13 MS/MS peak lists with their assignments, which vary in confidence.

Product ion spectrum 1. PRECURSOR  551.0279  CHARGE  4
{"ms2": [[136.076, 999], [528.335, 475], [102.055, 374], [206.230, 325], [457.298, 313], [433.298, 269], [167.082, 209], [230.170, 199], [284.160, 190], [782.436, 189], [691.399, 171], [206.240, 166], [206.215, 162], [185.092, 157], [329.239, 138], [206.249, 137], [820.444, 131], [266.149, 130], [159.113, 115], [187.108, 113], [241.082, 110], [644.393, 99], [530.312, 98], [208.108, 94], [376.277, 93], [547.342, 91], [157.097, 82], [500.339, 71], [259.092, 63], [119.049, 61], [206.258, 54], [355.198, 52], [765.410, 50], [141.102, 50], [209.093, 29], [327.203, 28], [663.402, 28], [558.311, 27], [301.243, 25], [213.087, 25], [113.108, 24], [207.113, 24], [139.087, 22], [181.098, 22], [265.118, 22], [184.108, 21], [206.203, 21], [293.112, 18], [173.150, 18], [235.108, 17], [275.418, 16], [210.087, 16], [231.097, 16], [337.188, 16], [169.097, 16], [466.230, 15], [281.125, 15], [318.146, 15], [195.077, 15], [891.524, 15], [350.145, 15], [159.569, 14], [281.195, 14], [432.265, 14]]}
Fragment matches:
- y1 +K(tmt), 376.277
- y2 +G, 433.298
- y3 +N, 547.342
- y4 +P, 644.393
- b1 +(tmt)-V, 329.239
- b2 +Q, 457.298
- b3 +A, 528.335
- b4 +Y, 691.399
- b5 +E, 820.444
- y3-NH3, 530.312
- a1, 301.243
- a3, 500.339
- a4, 663.402
- int PS-CO, 157.097
- int SV-CO, 159.113
- int PS-H2O, 167.082
- int SV-H2O, 169.097
- int PS, 185.092
- int SV, 187.108
- int AY-CO, 207.113
- int EE-CO, 231.097
- int AY, 235.108
- int EE-H2O, 241.082
- int EE, 259.092
- int YE-CO, 265.118
- int PSV-H2O, 266.149
- int PSV, 284.160
- int YE, 293.112
- int PSVA, 355.198
- imm E, 102.055
- imm Y, 136.076
- whole tag, 230.170
Leading candidate: (tmt)-VQAYEEPSVASS(ph)PNGK(tmt) - likely / (tmt)-VQAYEEPSVAS(ph)SPNGK(tmt) - unlikely / (tmt)-VQAYEEPS(ph)VASSPNGK(tmt) - unlikely
The peaks do not settle the modification site.

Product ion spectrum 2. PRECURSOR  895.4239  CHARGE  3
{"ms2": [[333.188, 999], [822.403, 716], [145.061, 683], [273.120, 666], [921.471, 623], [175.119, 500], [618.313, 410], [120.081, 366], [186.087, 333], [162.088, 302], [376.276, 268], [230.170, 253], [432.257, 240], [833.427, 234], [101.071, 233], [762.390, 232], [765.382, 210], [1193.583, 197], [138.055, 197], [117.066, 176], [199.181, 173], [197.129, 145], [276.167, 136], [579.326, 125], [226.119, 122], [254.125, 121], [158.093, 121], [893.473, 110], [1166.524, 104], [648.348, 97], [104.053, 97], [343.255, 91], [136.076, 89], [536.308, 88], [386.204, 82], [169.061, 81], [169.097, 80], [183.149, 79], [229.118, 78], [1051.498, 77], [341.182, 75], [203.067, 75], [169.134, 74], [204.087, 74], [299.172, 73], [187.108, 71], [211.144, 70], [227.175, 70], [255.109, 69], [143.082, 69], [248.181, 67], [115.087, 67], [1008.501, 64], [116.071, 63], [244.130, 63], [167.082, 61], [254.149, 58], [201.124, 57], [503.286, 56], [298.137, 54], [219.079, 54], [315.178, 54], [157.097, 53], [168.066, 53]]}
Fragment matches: none
Leading candidate: no reliable match

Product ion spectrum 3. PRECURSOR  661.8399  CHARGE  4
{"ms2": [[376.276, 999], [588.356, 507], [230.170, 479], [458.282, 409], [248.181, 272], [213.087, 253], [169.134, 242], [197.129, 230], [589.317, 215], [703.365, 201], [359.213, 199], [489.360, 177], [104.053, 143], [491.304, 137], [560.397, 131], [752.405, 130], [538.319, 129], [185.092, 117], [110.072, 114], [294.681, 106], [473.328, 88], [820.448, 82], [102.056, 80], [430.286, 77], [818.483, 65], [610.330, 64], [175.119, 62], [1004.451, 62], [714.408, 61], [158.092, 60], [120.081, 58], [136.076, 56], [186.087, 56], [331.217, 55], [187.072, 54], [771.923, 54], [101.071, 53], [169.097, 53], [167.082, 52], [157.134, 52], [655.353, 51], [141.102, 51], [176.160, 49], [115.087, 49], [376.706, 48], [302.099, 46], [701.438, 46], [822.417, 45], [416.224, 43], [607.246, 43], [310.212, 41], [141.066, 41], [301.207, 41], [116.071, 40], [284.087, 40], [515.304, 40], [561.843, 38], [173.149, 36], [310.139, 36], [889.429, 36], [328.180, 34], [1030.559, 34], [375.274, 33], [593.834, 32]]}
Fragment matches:
- y1 +K(tmt), 376.276
- y2 +I, 489.360
- y3 +A, 560.397
- y5 +EE, 818.483
- y7 +PD, 1030.559
- y8 2+ +R, 593.834
- y10 2+ +LQ, 714.408
- y11 2+ +D, 771.923
- y12 2+ +P, 820.448
- b1 +(tmt)-E, 359.213
- b2 +V, 458.282
- b3 +M, 589.317
- b4 +N, 703.365
- b6 +AD, 889.429
- b7 +D, 1004.451
- a1, 331.217
- a2, 430.286
- int NA-CO, 158.092
- int DP-CO, 185.092
- int NA, 186.087
- int AD, 187.072
- int DP, 213.087
- int ADD, 302.099
- int PDLQR, 610.330
- imm Q, 101.071
- imm E, 102.056
- imm M, 104.053
- whole tag, 230.170
Leading candidate: (tmt)-EVMNADDPDLQRPDEEAIK(tmt) as its M+1 isotope - confident

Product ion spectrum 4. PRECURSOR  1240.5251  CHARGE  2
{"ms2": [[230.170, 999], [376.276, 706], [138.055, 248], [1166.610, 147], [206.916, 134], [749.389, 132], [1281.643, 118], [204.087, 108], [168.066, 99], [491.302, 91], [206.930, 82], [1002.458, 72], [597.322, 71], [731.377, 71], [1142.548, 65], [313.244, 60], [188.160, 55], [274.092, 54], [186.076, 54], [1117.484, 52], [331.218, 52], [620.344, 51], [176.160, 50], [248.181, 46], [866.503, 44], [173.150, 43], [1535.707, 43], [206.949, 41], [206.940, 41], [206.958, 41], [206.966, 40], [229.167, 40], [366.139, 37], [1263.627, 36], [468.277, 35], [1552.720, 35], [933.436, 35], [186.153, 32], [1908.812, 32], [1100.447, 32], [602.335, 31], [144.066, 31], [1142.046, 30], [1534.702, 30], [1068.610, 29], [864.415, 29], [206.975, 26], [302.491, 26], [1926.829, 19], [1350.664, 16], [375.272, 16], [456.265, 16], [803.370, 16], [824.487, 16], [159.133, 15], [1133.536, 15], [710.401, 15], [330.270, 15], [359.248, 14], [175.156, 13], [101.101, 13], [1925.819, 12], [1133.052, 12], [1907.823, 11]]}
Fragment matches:
- y1 +K(tmt), 376.276
- y2 +D, 491.302
- y3 +E, 620.344
- y4 +E, 749.389
- y5 +D, 864.415
- b1 +(tmt)-T, 331.218
- b2 +H, 468.277
- b3 +E, 597.322
- b4 +L, 710.401
- b5 +R, 866.503
- b8 +QGD, 1166.610
- b9 +D, 1281.643
- y1-NH3, 359.248
- y3-H2O, 602.335
- y4-H2O, 731.377
- y6-H3PO4, 933.436
- b9-H2O, 1263.627
- b10-H3PO4, 1350.664
- whole tag, 230.170
Leading candidate: (tmt)-THELRQGDDS(ph)S(ph)DEEDK(tmt) as its M+1 isotope - confident

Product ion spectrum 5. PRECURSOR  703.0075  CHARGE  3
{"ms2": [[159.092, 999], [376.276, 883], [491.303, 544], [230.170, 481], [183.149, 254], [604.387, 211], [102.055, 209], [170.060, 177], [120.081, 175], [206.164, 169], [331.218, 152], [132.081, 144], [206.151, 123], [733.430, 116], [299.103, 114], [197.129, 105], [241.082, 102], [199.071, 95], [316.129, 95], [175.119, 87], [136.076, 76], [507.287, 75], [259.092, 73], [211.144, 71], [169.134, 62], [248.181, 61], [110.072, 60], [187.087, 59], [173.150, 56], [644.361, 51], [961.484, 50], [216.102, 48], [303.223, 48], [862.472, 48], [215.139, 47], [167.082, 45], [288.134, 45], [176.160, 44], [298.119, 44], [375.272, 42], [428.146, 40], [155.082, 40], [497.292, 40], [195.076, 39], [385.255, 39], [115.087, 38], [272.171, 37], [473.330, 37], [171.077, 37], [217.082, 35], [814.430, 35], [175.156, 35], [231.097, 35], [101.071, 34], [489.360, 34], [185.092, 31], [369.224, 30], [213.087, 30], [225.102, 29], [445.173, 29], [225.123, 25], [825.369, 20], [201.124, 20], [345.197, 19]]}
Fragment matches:
- y1 +K(tmt), 376.276
- y2 +D, 491.303
- y3 +I, 604.387
- y4 +E, 733.430
- y5 +E, 862.472
- b1 +(tmt)-T, 331.218
- b3-H3PO4, 497.292
- b4-H3PO4, 644.361
- b5-H2O, 825.369
- b7-H3PO4, 961.484
- a1, 303.223
- int SE-H2O, 199.071
- int SE, 217.082
- int EE-CO, 231.097
- int EE-H2O, 241.082
- int EE, 259.092
- int EW-CO, 288.134
- int EW-H2O, 298.119
- int EW, 316.129
- int EWE, 445.173
- imm E, 102.055
- imm F, 120.081
- imm W, 159.092
- whole tag, 230.170
Leading candidate: (tmt)-TPS(ph)FTSEWEEIDK(tmt) - likely / (tmt)-TPSFTS(ph)EWEEIDK(tmt) - unlikely / (tmt)-TPSFT(ph)SEWEEIDK(tmt) - unlikely
The peaks do not settle the modification site.

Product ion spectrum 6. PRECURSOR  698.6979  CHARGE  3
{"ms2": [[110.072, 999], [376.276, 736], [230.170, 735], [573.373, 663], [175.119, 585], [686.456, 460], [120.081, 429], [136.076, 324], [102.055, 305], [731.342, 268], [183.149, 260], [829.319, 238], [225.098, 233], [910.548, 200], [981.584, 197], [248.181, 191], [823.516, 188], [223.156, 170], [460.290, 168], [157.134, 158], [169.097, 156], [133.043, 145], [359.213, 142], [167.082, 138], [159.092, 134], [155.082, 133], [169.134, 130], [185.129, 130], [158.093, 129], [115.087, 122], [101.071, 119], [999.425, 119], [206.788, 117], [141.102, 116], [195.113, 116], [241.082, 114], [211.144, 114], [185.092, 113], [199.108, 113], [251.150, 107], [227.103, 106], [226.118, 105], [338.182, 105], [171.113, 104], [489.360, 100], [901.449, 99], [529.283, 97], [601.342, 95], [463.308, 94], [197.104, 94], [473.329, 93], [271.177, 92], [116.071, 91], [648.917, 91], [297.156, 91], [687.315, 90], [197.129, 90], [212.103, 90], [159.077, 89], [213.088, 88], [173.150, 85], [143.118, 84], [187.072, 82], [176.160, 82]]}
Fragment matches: none
Leading candidate: unassigned

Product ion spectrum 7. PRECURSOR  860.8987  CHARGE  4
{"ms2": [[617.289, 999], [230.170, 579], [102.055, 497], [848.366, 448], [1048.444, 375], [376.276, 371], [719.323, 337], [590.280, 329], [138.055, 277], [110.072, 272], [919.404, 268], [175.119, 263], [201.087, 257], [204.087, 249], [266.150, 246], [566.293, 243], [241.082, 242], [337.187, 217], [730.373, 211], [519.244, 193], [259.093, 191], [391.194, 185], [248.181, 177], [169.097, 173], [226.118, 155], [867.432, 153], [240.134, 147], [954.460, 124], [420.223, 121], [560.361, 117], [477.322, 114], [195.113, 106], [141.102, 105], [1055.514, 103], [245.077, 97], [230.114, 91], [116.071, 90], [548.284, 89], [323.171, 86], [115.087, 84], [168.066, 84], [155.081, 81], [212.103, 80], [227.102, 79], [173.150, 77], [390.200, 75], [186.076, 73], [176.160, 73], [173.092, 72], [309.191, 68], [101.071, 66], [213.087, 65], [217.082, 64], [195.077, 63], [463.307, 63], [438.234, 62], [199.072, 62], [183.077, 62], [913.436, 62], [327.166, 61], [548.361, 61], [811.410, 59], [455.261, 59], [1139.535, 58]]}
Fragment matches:
- y1 +R, 175.119
- y3 +SE, 391.194
- y5 +PE, 617.289
- y6 +L, 730.373
- y7 +H, 867.432
- y8 +S, 954.460
- y9 +T, 1055.514
- b1 +(tmt)-C(cam), 390.200
- b2 +E, 519.244
- b3 +A, 590.280
- b4 +E, 719.323
- b5 +E, 848.366
- b6 +A, 919.404
- b7 +E, 1048.444
- y21-NH3 2+, 1139.535
- int PAA, 240.134
- int PPA, 266.150
- int TQP, 327.166
- int PPAA, 337.187
- int PPAAT, 438.234
- int PPAATQ, 566.293
- imm Q, 101.071
- imm E, 102.055
- imm H, 110.072
- whole tag, 230.170
Leading candidate: (tmt)-C(cam)EAEEAEPPAATQPQTSETQTSHLPESER as its M+1 isotope - confident

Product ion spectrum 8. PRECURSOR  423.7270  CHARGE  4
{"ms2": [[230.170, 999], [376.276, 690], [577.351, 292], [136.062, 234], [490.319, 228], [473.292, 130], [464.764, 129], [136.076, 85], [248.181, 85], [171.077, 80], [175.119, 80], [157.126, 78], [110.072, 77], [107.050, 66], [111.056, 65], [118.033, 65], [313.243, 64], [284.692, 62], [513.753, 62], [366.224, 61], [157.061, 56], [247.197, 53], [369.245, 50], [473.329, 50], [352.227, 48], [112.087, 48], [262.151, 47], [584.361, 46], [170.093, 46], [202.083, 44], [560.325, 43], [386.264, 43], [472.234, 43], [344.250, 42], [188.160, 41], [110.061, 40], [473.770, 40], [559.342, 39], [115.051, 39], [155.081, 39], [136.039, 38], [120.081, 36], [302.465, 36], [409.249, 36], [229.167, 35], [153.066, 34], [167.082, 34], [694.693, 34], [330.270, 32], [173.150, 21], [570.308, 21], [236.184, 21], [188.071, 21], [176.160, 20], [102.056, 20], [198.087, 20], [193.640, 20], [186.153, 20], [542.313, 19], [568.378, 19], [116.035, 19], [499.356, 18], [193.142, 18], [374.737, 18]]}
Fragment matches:
- y1 +K(tmt), 376.276
- y2 +N, 490.319
- y3 +S, 577.351
- b1 2+ +(tmt)-R, 193.640
- b2 +L, 499.356
- b5 2+ +S(ph)YN, 472.234
- y2-NH3, 473.292
- y3-H2O, 559.342
- y3-NH3, 560.325
- b3-H3PO4, 568.378
- b3-H3PO4 2+, 284.692
- b4-H3PO4 2+, 366.224
- b6-H3PO4 2+, 473.770
- b6-H2O 2+, 513.753
- imm R-NH3, 112.087
- imm Y, 136.076
- whole tag, 230.170
Leading candidate: (tmt)-RLS(ph)YNTASNK(tmt) - confident

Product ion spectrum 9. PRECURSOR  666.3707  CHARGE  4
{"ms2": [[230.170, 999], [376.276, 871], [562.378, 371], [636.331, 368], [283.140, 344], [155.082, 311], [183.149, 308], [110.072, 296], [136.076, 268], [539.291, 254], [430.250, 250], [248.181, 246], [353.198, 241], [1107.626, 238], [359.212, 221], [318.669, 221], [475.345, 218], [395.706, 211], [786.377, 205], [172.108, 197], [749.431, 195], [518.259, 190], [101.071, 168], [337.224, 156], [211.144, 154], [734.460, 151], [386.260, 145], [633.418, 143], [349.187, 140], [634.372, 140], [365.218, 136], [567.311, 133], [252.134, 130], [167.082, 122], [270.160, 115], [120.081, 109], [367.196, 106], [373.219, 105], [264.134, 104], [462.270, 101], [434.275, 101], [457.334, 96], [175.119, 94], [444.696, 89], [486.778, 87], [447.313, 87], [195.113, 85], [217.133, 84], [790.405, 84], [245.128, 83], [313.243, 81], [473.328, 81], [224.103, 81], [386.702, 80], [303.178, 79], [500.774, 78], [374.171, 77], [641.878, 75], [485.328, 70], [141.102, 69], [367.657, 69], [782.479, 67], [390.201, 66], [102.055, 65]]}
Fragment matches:
- y1 +K(tmt), 376.276
- y2 +V, 475.345
- y3 +S, 562.378
- y4 +A, 633.418
- y5 +T, 734.460
- y8 +PFE, 1107.626
- y10 2+ +VK(tmt), 782.479
- b1 +(tmt)-E, 359.212
- b2 +A, 430.250
- b3 +H, 567.311
- b4 2+ +S(ph), 367.657
- b6 2+ +PG, 444.696
- y2-H2O, 457.334
- b4-H3PO4, 636.331
- b4-H3PO4 2+, 318.669
- b5-H3PO4 2+, 367.196
- b6-H3PO4, 790.405
- b6-H3PO4 2+, 395.706
- b8-H3PO4 2+, 500.774
- int PGP, 252.134
- int PGPL, 365.218
- int PFE, 374.171
- imm E, 102.055
- imm H, 110.072
- imm F, 120.081
- whole tag, 230.170
Leading candidate: (tmt)-EAHS(ph)PGPLVK(tmt)PFETASVK(tmt) as its M+1 isotope - confident

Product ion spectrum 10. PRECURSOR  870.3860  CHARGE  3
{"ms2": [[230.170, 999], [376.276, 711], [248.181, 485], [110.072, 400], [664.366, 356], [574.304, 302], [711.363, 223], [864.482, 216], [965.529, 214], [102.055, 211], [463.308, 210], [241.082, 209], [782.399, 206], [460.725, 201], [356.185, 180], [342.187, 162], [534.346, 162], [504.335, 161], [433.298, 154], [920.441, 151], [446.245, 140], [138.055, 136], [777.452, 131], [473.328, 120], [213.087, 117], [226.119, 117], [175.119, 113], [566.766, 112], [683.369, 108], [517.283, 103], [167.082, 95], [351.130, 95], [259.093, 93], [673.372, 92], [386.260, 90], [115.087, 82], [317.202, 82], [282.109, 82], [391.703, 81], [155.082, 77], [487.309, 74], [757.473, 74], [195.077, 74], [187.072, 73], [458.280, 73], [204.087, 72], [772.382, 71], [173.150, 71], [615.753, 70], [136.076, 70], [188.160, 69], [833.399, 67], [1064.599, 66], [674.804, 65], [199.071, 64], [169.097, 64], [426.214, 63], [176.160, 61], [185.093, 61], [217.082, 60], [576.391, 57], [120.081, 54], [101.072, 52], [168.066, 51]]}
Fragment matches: none
Leading candidate: no reliable match

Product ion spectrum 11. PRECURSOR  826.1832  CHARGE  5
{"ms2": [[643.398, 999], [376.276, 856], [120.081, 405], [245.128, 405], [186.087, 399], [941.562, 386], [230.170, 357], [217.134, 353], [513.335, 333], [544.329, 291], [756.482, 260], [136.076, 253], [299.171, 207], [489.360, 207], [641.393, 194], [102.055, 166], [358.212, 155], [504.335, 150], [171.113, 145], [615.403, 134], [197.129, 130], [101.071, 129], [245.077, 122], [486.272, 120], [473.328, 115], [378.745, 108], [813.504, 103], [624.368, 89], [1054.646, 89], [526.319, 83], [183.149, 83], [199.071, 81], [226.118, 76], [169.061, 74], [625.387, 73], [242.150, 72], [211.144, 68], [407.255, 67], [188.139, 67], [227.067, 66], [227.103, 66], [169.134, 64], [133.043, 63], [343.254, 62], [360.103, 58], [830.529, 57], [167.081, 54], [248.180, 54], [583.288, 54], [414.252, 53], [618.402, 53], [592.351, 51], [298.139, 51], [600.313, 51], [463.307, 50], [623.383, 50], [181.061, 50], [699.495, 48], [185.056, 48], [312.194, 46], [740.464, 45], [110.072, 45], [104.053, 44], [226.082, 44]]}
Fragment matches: none
Leading candidate: unassigned

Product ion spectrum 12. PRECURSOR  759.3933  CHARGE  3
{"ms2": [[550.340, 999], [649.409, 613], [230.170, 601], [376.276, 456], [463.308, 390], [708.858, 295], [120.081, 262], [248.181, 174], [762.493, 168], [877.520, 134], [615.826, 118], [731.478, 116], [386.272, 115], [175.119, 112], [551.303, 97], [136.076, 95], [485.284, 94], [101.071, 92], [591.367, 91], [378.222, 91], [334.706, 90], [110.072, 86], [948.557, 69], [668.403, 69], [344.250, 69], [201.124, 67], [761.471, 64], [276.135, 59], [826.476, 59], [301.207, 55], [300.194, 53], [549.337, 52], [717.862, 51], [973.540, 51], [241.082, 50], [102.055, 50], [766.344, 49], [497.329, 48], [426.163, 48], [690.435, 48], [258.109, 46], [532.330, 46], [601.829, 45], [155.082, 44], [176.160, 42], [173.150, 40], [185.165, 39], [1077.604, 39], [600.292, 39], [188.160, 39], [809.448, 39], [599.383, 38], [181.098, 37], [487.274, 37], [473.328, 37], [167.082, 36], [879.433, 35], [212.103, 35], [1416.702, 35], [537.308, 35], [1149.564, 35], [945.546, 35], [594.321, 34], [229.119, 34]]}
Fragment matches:
- y1 +K(tmt), 376.276
- y2 +S, 463.308
- y3 +S, 550.340
- y4 +V, 649.409
- y5 +I, 762.493
- y6 +D, 877.520
- y7 +A, 948.557
- y8 +E, 1077.604
- b1 +(tmt)-R, 386.272
- b3 +VN, 599.383
- b3 2+, 300.194
- b8 2+, 600.292
- y3-H2O, 532.330
- b4-H3PO4, 668.403
- b4-H3PO4 2+, 334.706
- b5-H3PO4 2+, 378.222
- b6-H3PO4, 826.476
- b7-H3PO4, 973.540
- b7-H3PO4 2+, 487.274
- b8-H3PO4 2+, 551.303
- b9-H3PO4 2+, 615.826
- b11-H3PO4, 1416.702
- b11-H3PO4 2+, 708.858
- int DI-CO, 201.124
- int DI, 229.119
- int QE, 258.109
- int FQ, 276.135
- imm Q, 101.071
- imm E, 102.055
- imm F, 120.081
- whole tag, 230.170
Leading candidate: (tmt)-RVNS(ph)SAFQEADIVSSK(tmt) - probable / (tmt)-RVNSS(ph)AFQEADIVSSK(tmt) - unlikely
The peaks do not settle the modification site.

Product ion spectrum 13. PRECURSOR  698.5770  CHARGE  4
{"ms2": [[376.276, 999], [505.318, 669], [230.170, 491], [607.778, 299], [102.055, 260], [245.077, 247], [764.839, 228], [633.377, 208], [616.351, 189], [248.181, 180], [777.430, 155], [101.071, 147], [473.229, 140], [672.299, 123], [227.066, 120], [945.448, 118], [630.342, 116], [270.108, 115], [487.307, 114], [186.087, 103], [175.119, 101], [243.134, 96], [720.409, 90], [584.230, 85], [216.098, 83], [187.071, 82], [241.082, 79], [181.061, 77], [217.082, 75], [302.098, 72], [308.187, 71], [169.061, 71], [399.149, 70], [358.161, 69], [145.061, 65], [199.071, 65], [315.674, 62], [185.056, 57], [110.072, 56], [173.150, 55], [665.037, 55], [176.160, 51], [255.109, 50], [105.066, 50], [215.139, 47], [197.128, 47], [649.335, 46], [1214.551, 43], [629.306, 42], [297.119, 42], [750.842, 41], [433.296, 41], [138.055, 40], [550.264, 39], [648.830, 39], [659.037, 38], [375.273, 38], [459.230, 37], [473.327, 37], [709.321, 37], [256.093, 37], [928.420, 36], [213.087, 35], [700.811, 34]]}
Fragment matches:
- y1 +K(tmt), 376.276
- y2 +E, 505.318
- y3 +Q, 633.377
- y4 +S, 720.409
- y5 +G, 777.430
- b3 +(tmt)-RED, 630.342
- b3 2+, 315.674
- b6 +EGE, 945.448
- b6 2+, 473.229
- b8 2+ +PG, 550.264
- b9 +D, 1214.551
- b9 2+, 607.778
- b10 2+ +E, 672.299
- b11 2+ +G, 700.811
- b12 2+ +Q, 764.839
- y2-H2O, 487.307
- y3-NH3, 616.351
- y3-H2O 2+, 308.187
- b6-NH3, 928.420
- int GS, 145.061
- int EG-H2O, 169.061
- int GQ, 186.087
- int EG, 187.071
- int LE-CO, 215.139
- int SQ, 216.098
- int ED-CO, 217.082
- int ED-H2O, 227.066
- int LE, 243.134
- int ED, 245.077
- int PGD, 270.108
- int DEG, 302.098
- int LED, 358.161
- int EPGD, 399.149
- int PGDEGQ, 584.230
- imm Q, 101.071
- imm E, 102.055
- whole tag, 230.170
Leading candidate: (tmt)-REDEGEPGDEGQLEDEGSQEK(tmt) - confident

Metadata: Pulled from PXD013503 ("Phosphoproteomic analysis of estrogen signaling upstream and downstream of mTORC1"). Origin (species): Homo sapiens. These spectra were measured on Q Exactive.